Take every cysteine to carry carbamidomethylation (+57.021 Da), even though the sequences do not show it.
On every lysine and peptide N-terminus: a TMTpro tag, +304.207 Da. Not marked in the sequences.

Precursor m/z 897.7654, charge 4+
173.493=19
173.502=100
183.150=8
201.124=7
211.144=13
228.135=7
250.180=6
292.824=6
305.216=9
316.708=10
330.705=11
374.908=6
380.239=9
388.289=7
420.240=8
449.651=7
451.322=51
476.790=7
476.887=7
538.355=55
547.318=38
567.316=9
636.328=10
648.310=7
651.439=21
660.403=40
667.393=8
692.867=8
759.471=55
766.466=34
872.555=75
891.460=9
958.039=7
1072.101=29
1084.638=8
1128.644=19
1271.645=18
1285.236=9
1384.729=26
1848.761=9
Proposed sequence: QNIVLPPDDKGELDLPLENLDLSK
P(correct): 90%
Close rivals: none
Modifications: only the fixed ones
Formula: C142[13C]21H270N32[15N]6O50
Precursor error: +1.3 ppm
Backbone bonds with an ion: 11 of 23
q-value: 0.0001
Order taken from the database: Q1-N2, P6-E12, L13-D14, P16-L20
Peak assignments: int(LP-CO) 183.150, int(LS) 201.124, int(LP) 211.144, int(NI) 228.135, tag ion 305.216, y1 451.322, y2 538.355, b2 547.318, int(PLENL) 567.316, y3 651.439, b3 660.403, b4 759.471, y4 766.466, b5 872.555, b12²⁺ 958.039, b14²⁺ 1072.101, b15²⁺ 1128.644

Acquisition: Sample origin: Mus musculus. The study tests whether the microbial metabolite imidazole propionate (ImP) drives atherosclerosis through the imidazoline-1 receptor in myeloid cells. Mouse bone marrow-derived macrophages and embryonic fibroblasts were treated in vitro with or without ImP (10 µM), with or without the receptor antagonist AGN192403, for 3 h, then analysed by proteomics and phosphoproteomics. The protease used was trypsin. Precursors were fragmented using HCD; instrument: Orbitrap Fusion.